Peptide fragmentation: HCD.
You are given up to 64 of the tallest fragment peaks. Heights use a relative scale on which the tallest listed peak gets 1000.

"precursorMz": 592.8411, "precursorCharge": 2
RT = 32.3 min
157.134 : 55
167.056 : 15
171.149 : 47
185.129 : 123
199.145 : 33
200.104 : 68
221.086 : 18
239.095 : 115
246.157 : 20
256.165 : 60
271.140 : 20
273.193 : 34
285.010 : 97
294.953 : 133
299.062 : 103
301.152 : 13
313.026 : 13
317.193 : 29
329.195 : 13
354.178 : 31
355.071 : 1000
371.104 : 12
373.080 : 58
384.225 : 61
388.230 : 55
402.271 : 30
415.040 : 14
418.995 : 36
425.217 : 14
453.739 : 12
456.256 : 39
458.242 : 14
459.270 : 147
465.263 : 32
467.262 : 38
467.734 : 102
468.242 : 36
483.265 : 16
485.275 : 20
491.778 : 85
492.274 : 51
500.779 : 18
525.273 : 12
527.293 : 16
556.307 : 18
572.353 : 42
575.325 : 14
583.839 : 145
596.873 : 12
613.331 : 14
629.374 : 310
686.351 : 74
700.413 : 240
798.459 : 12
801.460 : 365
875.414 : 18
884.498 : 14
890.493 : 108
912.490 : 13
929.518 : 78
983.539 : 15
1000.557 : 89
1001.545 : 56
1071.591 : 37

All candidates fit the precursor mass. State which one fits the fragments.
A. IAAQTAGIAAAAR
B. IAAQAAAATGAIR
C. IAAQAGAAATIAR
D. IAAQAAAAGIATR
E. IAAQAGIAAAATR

IAAQTAGIAAAAR, listed as A.

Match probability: 99%
Interpreted peaks:
ion	m/z
y9	801.46
y7	629.37
y8	700.41
y5	459.27
precursor-H2O^2+	583.84
b2	185.13
y11	1000.56
y11-H2O^2+	491.78
y10	929.52
internal-AQ	200.10
b4	384.23
b3	256.17
y4	388.23
a2	157.13
y11-NH3^2+	492.27
y6	572.35
y10-H2O^2+	456.26
b5-H2O	467.26
y12	1071.59
b5-NH3	468.24
y10^2+	465.26
y3	317.19
internal-AAQ	271.14
b5	485.28
y2	246.16
y11^2+	500.78
b6	556.31
y12-H2O^2+	527.29
y11-NH3	983.54
b7	613.33
y10-NH3	912.49
internal-AQT	301.15